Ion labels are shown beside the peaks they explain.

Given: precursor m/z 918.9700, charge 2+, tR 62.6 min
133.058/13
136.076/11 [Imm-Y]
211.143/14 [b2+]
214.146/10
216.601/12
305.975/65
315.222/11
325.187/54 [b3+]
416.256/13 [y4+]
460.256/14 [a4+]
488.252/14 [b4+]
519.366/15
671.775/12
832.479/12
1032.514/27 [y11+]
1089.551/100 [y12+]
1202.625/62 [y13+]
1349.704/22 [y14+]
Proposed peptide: PLNYFLGGC(cam)AGGLTLGAR (90%)
Modifications: carbamidomethylation on C9; Backbone bonds with an ion: 7 of 17; Protein: NADH dehydrogenase [ubiquinone] 1 alpha subcomplex subunit 11 (NDUFA11, Q86Y39); Position in protein: 87-104; Species: Homo sapiens; Measured neutral mass: 1835.925 Da; Residues the ladder does not order: P1-L2, G8-T14, L15-R18

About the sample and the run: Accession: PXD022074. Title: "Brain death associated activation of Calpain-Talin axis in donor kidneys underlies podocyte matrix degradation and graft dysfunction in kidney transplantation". Species of origin: Homo sapiens. The sample was digested using trypsin. For these measurements the instrument was Q Exactive HF.